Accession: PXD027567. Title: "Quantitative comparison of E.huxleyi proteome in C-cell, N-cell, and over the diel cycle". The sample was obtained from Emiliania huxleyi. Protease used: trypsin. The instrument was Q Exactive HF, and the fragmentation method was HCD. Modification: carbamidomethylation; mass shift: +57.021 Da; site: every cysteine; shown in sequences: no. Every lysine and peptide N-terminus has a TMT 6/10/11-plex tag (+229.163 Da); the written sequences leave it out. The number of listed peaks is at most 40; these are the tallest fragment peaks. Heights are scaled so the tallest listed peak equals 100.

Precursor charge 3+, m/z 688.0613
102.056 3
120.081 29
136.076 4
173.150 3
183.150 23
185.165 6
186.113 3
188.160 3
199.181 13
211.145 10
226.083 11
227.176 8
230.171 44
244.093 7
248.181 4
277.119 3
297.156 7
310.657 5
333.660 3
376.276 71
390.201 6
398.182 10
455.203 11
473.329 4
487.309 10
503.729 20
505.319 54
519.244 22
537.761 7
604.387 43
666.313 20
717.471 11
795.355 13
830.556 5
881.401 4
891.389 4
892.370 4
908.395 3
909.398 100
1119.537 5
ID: CEFENPLILLVEK
Conf.: 0.99
Runners-up: none found
Modified residues: only the fixed ones | Chemical formula: C89[13C]8H158N18[15N]2O26S | Calculated monoisotopic mass: 2061.1586 Da | Cleavages seen: 11 of 12 | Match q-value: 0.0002 | From protein: Heat shock protein 60 (EMIHUDRAFT_459873, R1D6F2) | Species: Emiliania huxleyi | Measured neutral mass: 2061.162 Da
Fragment annotation:
909.40 b5
376.28 y1
505.32 y2
230.17 cleaved tag
604.39 y3
120.08 imm F
183.15 internal PL-CO
519.24 b2
666.31 b3
199.18 internal LI-CO
795.36 b4
717.47 y4
226.08 internal EN-H2O
487.31 y2-H2O
211.15 internal PL
227.18 internal LI
244.09 internal EN
390.20 b1
1119.54 b7
830.56 y5
892.37 b5-NH3
891.39 b5-H2O
881.40 a5
277.12 internal EF
102.06 imm E